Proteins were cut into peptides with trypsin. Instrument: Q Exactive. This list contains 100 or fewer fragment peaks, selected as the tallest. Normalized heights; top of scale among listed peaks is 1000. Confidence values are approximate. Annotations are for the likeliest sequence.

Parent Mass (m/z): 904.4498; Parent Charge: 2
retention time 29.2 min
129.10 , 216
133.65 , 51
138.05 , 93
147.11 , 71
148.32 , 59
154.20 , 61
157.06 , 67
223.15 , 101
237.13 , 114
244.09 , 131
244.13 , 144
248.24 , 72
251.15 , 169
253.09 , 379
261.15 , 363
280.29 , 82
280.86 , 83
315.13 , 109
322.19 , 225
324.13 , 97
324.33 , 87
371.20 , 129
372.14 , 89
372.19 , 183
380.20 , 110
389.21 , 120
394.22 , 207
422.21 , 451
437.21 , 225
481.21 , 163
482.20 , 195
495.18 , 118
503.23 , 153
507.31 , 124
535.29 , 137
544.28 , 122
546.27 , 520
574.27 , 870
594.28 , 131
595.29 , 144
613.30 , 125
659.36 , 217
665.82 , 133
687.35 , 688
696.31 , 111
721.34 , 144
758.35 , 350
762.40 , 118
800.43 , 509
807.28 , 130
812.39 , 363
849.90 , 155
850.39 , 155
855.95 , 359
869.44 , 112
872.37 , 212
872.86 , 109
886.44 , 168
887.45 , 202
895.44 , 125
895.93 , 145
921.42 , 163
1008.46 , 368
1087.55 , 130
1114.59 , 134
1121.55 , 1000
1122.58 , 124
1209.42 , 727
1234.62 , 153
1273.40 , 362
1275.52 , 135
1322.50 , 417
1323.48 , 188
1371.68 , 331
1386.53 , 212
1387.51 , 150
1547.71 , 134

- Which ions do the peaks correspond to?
  147.11 [y1]; 261.15 [y2]; 389.21 [y3]; 721.34 [y7]; 850.39 [y8]; 921.42 [y9]; 1008.46 [y10]; 1121.55 [y11]; 1234.62 [y12]; 1371.68 [y13]; 812.39 [y15(2+)]; 322.19 [b3]; 437.21 [b4]; 574.27 [b5]; 687.35 [b6]; 800.43 [b7]; 1087.55 [b10]; 544.28 [b10(2+)]; 129.10 [y1-18]; 244.13 [y2-17]; 371.20 [y3-18]; 372.19 [y3-17]; 665.82 [b13-18(2+)]; 546.27 [a5]; 659.36 [a6]; 895.44 [precursor-18(2+)]; 895.93 [precursor-17(2+)]; 223.15 [internal HI-28]; 251.15 [internal HI]; 253.09 [internal HD]; 324.13 [internal AHD]; 503.23 [internal HDHI]

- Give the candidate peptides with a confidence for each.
  LAHDHILSAESSSAQNK (very strong, 99%)

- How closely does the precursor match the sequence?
  m/z (calc) = 904.4503; error = -0.5 ppm.

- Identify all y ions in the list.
  y1, y2, y3, y7, y8, y9, y10, y11, y12, y13 and y15.